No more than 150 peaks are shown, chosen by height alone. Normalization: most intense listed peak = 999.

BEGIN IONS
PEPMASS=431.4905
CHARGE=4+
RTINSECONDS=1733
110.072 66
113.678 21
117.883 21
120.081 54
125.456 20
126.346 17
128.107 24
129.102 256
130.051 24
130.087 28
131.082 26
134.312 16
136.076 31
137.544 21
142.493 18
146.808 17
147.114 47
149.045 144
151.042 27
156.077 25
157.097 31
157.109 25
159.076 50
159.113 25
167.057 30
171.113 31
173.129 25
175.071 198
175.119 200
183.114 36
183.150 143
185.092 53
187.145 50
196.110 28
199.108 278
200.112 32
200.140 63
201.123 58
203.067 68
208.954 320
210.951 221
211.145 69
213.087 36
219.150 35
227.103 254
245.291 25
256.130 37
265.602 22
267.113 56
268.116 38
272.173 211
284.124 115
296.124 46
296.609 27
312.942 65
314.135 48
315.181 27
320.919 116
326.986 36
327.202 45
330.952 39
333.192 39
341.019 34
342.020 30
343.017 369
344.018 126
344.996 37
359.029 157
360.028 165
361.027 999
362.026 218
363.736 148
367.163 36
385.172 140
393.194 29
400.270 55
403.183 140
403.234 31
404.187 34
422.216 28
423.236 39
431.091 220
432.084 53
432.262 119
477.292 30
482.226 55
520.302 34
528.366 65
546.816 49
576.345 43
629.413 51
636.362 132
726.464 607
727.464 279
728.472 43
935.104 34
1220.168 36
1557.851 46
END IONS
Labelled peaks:
y1-H2O: 157.109
a2: 175.071
y1: 175.119
b2: 203.067
int ASP: 256.130
y2: 272.173
b3-H2O: 284.124
int SPE-H2O: 296.124
int SPE: 314.135
int PTK: 327.202
y6^2: 363.736
b4-H2O: 385.172
y3: 400.270
b4: 403.183
b4 M+1: 404.187
b5-H2O: 482.226
y9^2: 520.302
y4: 528.366
y10-H2O^2: 546.816
y5: 629.413
y6: 726.464
y6 M+1: 727.464
y6 M+2: 728.472
Best match: N(deam)SVTPLASPEPTKKPR (confidence 99%)
Modifications: deamidation on N1
Mass error: +1.0 ppm
Share of listed intensity explained: 30%
Backbone bonds with an ion: 9 of 15
Source protein: 6-phosphofructo-2-kinase/fructose-2,6-bisphosphatase 3 (PFKFB3, Q16875)
Taxon: Homo sapiens
Neutral mass: 1721.933 Da
Residues whose order the peaks leave open: N1-S2, V3-T4, P5-A7, S8-E10

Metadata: The biological material was derived from Homo sapiens. The protease here was trypsin. Fragmentation was carried out by HCD.